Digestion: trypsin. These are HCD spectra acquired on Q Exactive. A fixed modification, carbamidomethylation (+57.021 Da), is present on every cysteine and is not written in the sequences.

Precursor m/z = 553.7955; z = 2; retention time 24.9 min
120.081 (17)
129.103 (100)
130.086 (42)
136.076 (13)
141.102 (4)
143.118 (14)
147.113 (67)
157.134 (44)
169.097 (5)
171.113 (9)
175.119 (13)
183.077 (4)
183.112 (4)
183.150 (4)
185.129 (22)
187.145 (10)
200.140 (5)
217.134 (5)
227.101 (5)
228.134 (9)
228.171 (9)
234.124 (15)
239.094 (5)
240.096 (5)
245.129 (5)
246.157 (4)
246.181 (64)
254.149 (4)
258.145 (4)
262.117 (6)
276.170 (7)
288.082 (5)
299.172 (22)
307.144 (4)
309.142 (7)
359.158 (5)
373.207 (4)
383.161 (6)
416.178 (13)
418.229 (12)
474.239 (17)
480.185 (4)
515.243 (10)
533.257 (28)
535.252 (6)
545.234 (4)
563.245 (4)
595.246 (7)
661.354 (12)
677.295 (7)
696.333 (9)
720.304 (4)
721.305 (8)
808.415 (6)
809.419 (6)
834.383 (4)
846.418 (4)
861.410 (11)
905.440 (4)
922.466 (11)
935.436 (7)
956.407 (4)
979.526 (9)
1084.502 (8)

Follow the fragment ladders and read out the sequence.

The precursor at m/z 553.7955 with charge 2+ has a neutral mass of 1105.576 Da.

y ions in order from the C-terminus, measured from water plus a proton (19.018):
y1 147.113: +128.095 = K
y2 246.181: +99.068 = V
y4 418.229: +172.048 = perhaps D + G (order unknown)
y5 533.257: +115.028 = perhaps D
y6 661.354: +128.097 = K
y7 808.415: +147.061 = F
y8 922.466: +114.051 = N
The last y ion falls 184.12 short of MH+, which corresponds to perhaps A + L/I (order unknown)

The b ions, taken from the N-terminus, build up from a proton (1.007):
b2 185.129: +184.122 = perhaps A + L/I (order unknown)
b3 299.172: +114.043 = N
b 861.410: +562.238 = a stretch of undetermined residues
MH+ - H2O - last b ion: 227.16 = perhaps K + V (order unknown)

So far the sequence reads {184.122}NFK{115.028}{172.048}VK, with masses in place of the unread parts.

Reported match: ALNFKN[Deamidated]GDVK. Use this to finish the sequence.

- AL: calculated 184.121, observed 184.122
- N[Deamidated]: calculated 115.027, observed 115.028
- GD: calculated 172.048, observed 172.048
The whole peptide comes to 1105.577 Da, against 1105.576 measured.

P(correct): 0.99
Ions assigned: y1-H2O = 129.10; y1 = 147.11; y2 = 246.18; a2 = 157.13; y1-NH3 = 130.09; y5 = 533.26; b2 = 185.13; b3 = 299.17; Imm-F = 120.08; internal-NF-CO = 234.12; internal-KN[Deamidated]GD = 416.18; y6 = 661.35; y4 = 418.23; y8 = 922.47; b8 = 861.41; y5-H2O = 515.24; internal-LN = 228.13; y2-H2O = 228.17; internal-FK = 276.17; internal-NF = 262.12; y7 = 808.42; internal-N[Deamidated]GD = 288.08; internal-LN-CO = 200.14; y8-NH3 = 905.44